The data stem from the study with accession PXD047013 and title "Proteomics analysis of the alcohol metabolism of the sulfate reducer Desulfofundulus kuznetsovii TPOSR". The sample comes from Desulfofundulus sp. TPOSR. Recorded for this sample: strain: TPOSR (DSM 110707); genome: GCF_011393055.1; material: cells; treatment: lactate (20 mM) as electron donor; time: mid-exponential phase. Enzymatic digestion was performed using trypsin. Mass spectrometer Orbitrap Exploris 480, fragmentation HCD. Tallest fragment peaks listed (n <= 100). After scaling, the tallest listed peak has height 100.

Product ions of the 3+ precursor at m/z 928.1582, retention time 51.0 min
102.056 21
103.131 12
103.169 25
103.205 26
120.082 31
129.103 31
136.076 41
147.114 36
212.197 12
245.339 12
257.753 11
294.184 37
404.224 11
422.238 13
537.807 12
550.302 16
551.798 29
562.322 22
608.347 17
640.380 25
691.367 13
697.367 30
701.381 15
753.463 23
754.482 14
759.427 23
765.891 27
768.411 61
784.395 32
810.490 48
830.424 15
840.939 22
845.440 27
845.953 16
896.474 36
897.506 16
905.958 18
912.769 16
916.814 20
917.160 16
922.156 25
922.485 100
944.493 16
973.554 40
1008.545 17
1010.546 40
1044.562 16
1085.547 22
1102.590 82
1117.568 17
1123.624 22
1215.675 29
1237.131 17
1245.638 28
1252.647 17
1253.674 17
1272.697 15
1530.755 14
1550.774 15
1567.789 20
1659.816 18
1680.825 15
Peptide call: QRLLELGYELGEEELNKAFQQFK, secure, 99%
Modified residues: none
Intensity explained: 70%
Bond coverage: 17 of 22
Precursor neutral mass: 2781.453 Da
Order not fixed by the main ion series: Q1-E5, N16-K17
Assignments: 102.056 = imm E | 120.082 = imm F | 129.103 = y1-18 | 136.076 = imm Y | 147.114 = y1 | 294.184 = y2 | 422.238 = y3 | 550.302 = y4 | 551.798 = b9^2 | 562.322 = y9^2 | 608.347 = b10^2 | 640.380 = b5 | 691.367 = y11^2 | 697.367 = y5 | 701.381 = b12^2 | 753.463 = b6 | 765.891 = b13^2 | 768.411 = y6 | 784.395 = y13^2 | 810.490 = b7 | 830.424 = b14^2 | 840.939 = y14^2 | 922.156 = parent-18^3 | 922.485 = parent-17^3 | 973.554 = b8 | 1010.546 = y8 | 1085.547 = b9-17 | 1102.590 = b9 | 1123.624 = y9 | 1215.675 = b10 | 1252.647 = y10 | 1272.697 = b11 | 1530.755 = b13 | 1550.774 = y13-17 | 1567.789 = y13 | 1659.816 = b14